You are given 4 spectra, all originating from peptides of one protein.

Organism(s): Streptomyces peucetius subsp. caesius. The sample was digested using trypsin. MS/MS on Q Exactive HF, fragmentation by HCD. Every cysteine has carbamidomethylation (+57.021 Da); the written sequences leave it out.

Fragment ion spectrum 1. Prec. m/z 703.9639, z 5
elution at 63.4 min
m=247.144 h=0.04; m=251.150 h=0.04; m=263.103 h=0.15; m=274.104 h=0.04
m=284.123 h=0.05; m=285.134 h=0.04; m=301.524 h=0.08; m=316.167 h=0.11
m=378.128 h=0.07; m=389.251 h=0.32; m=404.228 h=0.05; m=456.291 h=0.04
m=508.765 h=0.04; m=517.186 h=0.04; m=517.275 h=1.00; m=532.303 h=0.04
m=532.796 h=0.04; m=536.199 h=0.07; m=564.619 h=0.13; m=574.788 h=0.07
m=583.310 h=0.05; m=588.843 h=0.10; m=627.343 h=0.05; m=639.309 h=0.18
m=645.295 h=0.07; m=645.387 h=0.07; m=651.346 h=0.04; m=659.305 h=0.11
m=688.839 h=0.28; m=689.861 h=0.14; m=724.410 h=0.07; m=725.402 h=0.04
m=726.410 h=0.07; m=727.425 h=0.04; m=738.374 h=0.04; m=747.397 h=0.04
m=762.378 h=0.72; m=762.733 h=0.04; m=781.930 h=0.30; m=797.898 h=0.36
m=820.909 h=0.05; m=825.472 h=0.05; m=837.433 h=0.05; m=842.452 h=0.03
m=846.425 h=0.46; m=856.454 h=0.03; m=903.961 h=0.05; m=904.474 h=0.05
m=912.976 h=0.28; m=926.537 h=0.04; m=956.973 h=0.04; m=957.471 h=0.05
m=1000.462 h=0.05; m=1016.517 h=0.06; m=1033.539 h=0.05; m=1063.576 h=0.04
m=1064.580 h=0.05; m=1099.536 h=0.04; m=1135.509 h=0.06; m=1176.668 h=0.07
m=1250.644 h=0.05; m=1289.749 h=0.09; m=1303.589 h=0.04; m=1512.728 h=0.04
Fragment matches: 389.25 y3; 651.35 y5; 404.23 y6^2+; 1033.54 y8; 517.28 y8^2+; 574.79 y9^2+; 639.31 y10^2+; 688.84 y11^2+; 762.38 y12^2+; 797.90 y13^2+; 846.43 y14^2+; 564.62 y14^3+; 627.34 b6; 726.41 b7; 825.47 b8; 926.54 b9; 1063.58 b10; 532.30 b10^2+; 1176.67 b11; 588.84 b11^2+; 1289.75 b12; 645.39 b12^2+; 724.41 b14^2+; 781.93 b15^2+; 912.98 b17^2+; 1016.52 y8-17; 508.77 y8-17^2+; 837.43 y14-18^2+; 903.96 b17-18^2+; 904.47 b17-17^2+; 247.14 internal FV; 251.15 internal HL; 263.10 internal DF; 274.10 internal SAD; 284.12 internal DPA; 316.17 internal PAF; 378.13 internal DFD; 645.30 internal PERFD; 659.31 internal PAFVED; 1064.58 b10 isotope
Sequences that fit: {"IAKGEQVVTHLLSADFDPAFVEDPERFDITR": 0.99}

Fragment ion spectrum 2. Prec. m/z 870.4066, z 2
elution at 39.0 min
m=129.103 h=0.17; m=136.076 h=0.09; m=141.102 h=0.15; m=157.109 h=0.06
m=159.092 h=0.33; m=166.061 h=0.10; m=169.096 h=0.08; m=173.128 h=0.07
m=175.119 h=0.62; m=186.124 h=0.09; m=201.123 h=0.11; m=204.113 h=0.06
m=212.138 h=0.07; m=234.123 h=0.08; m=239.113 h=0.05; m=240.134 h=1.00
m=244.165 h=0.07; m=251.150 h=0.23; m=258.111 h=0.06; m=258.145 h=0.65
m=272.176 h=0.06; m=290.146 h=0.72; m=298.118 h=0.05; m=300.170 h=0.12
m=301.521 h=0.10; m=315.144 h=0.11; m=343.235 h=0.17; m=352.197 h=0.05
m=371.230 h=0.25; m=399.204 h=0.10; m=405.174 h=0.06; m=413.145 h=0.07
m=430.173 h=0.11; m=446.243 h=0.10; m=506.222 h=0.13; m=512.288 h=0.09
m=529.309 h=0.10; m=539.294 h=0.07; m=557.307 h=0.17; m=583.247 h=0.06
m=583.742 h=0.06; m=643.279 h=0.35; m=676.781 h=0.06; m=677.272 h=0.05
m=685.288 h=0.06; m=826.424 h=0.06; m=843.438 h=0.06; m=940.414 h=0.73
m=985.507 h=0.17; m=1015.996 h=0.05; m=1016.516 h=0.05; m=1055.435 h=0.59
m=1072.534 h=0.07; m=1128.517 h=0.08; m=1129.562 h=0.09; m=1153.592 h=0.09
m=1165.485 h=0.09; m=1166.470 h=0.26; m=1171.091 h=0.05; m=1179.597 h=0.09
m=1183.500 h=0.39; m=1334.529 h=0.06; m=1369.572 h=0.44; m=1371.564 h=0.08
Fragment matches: 175.12 y1; 290.15 y2; 405.17 y3; 506.22 y4; 643.28 y5; 940.41 y8; 1055.44 y9; 1183.50 y10; 1369.57 y11; 685.29 y11^2+; 258.15 b3; 371.23 b4; 557.31 b5; 157.11 y1-18; 1165.49 y10-18; 1166.47 y10-17; 583.25 y10-18^2+; 583.74 y10-17^2+; 676.78 y11-17^2+; 240.13 b3-18; 539.29 b5-18; 343.24 a4; 141.10 internal AP-28; 169.10 internal AP; 173.13 internal SL-28; 201.12 internal SL; 239.11 internal HT; 272.18 internal LW-28; 300.17 internal LW; 315.14 internal WQ; 430.17 internal WQD; 159.09 immonium W
Sequences that fit: {"GSLLWQDAPEHTDDR": 0.99}

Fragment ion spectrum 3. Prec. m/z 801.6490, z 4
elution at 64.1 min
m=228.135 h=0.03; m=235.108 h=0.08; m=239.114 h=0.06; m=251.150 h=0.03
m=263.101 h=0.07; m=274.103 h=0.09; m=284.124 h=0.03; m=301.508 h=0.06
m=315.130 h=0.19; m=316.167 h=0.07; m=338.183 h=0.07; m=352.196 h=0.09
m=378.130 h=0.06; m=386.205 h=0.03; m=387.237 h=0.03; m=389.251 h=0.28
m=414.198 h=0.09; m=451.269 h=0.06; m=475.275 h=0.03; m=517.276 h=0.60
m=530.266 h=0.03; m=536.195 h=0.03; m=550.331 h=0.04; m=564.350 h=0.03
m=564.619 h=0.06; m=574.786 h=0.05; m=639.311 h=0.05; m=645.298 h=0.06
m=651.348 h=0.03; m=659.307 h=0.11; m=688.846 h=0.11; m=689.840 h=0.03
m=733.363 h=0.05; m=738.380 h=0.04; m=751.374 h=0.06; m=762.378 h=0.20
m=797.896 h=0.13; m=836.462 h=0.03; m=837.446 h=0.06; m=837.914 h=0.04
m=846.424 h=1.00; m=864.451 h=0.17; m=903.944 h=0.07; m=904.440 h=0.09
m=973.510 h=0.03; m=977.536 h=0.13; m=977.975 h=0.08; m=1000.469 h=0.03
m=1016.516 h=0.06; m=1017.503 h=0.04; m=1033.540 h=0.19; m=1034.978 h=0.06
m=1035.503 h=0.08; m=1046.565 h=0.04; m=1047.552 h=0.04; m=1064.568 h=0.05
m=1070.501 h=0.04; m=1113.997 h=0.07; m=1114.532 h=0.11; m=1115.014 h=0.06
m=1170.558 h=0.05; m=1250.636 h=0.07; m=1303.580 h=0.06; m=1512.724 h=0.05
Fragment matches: 389.25 y3; 651.35 y5; 1033.54 y8; 517.28 y8^2+; 574.79 y9^2+; 639.31 y10^2+; 688.85 y11^2+; 762.38 y12^2+; 797.90 y13^2+; 846.42 y14^2+; 564.62 y14^3+; 903.94 y15^2+; 1034.98 y17^2+; 1070.50 y18^2+; 1170.56 y20^2+; 315.13 b3; 414.20 b4; 751.37 b7; 864.45 b8; 977.54 b9; 1064.57 b10; 1250.64 b12; 1512.72 b14; 1016.52 y8-17; 837.91 y14-17^2+; 733.36 b7-18; 1046.57 b10-18; 1047.55 b10-17; 386.21 a4; 836.46 a8; 228.14 internal QV; 235.11 internal DF-28; 239.11 internal TH; 251.15 internal HL; 263.10 internal DF; 274.10 internal SAD; 284.12 internal DPA; 316.17 internal PAF; 338.18 internal VTH; 352.20 internal THL; 378.13 internal DFD; 451.27 internal VTHL; 645.30 internal PERFD; 659.31 internal PAFVED; 904.44 y15^2+ isotope
Sequences that fit: {"GEQVVTHLLSADFDPAFVEDPERFDITR": 0.99}

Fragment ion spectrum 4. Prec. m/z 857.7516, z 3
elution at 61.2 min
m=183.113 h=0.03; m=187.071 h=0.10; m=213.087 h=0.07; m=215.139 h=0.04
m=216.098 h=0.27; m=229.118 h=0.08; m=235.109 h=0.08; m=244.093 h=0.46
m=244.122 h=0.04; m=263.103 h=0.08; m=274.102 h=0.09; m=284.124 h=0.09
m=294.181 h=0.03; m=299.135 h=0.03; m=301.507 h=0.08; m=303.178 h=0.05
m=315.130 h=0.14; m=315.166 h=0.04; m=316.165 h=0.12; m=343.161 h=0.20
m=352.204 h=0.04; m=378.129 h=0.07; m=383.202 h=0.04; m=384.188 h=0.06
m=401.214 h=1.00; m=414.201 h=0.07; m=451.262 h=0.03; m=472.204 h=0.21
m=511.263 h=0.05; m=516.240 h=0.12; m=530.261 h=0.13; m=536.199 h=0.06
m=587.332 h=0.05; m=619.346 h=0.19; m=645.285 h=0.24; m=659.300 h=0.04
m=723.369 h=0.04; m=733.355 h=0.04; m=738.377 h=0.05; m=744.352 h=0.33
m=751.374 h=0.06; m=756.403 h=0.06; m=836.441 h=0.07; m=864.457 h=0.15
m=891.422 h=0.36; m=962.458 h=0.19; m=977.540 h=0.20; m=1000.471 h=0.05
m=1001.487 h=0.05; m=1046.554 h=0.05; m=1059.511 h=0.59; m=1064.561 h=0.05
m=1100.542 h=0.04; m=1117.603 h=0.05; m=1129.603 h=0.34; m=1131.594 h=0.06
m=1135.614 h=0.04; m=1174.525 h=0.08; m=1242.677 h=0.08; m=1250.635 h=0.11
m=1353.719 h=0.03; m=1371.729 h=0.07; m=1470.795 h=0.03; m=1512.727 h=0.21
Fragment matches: 401.21 y3; 516.24 y4; 645.29 y5; 744.35 y6; 891.42 y7; 962.46 y8; 1059.51 y9; 530.26 y9^2+; 187.07 b2; 315.13 b3; 414.20 b4; 751.37 b7; 864.46 b8; 977.54 b9; 1135.61 b11; 1250.64 b12; 1512.73 b14; 383.20 y3-18; 384.19 y3-17; 1046.55 b10-18; 1117.60 b11-18; 213.09 internal DP; 229.12 internal VE; 235.11 internal DF-28; 263.10 internal DF; 274.10 internal SAD; 284.12 internal DPA; 316.17 internal PAF; 378.13 internal DFD; 659.30 internal PAFVED
Sequences that fit: {"GEQVVTHLLSADFDPAFVEDPER": 0.99}

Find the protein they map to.
Putative cytochrome P450 (cyp7863, Q70AS3).

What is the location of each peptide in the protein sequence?
GSLLWQDAPEHTDDR (85-99), IAKGEQVVTHLLSADFDPAFVEDPERFDITR (303-333), GEQVVTHLLSADFDPAFVEDPER (306-328), GEQVVTHLLSADFDPAFVEDPERFDITR (306-333).

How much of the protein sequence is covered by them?
Of the 399 residues in the protein, the peptides cover 46, or 12%.